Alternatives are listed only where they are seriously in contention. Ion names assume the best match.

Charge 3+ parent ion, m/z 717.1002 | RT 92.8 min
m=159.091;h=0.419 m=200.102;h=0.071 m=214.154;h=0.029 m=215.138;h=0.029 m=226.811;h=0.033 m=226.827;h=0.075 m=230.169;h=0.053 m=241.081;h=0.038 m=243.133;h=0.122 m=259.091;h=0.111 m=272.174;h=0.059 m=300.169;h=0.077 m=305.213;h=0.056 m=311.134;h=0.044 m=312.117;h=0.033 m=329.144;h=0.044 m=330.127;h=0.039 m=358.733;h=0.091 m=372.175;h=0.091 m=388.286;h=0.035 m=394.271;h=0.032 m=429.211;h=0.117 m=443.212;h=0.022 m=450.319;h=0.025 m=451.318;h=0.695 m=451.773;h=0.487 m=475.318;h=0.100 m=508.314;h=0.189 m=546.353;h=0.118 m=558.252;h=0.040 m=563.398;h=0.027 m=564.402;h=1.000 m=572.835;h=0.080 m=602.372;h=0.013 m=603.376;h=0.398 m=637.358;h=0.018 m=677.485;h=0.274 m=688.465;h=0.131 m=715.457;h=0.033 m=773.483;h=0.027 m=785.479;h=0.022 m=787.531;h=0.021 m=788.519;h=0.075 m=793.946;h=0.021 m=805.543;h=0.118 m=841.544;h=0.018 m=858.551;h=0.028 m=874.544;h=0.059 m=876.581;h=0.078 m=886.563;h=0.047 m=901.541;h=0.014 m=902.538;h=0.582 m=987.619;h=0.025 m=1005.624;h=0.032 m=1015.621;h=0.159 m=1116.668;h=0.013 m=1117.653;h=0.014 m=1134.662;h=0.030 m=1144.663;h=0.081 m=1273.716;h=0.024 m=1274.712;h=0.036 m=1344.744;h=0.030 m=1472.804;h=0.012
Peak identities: y1 +K[+304.2071] 451.318, y2 +L 564.402, y3 +I 677.485, y4 +Q 805.543, y5 +A 876.581, y6 +E 1005.624, y7 +E 1134.662, b2 +[+304.2071]-GI 475.318, b3 +A 546.353, b4 +G 603.376, b6 +IW 902.538, b7 +L 1015.621, b8 +E 1144.663, b9 +E 1273.716, b10 +A 1344.744, b11 +Q 1472.804, y4-18 787.531, y4-17 788.519, y6-18 987.619, a6 874.544, a8 1116.668, internal-AQ 200.102, internal-LE-28 215.138, internal-EE-18 241.081, internal-LE 243.133, internal-EE 259.091, internal-IW-28 272.174, internal-IW 300.169, internal-EAQ-18 311.134, internal-EEA-18 312.117, internal-EAQ 329.144, internal-EEA 330.127, internal-LEE 372.175, internal-WLE 429.211, internal-LEEA 443.212, internal-WLEE 558.252, Imm-W 159.091, tag ion 305.213, b9 13C 1274.712
Call: [+304.2071]-GIAGIWLEEAQILK[+304.2071] (confidence 0.99)
Elemental formula: C88[13C]14H167N19[15N]4O26
Mass error: -0.7 ppm
Share of listed intensity explained: 78%
Protein: Iron ABC transporter (Bd1610, Q6MML7)
Residues: 8-21
Precursor neutral mass: 2148.279 Da

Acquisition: Sample species: Bdellovibrio bacteriovorus HD100. The sample was digested using trypsin. Instrument | Orbitrap Fusion Lumos.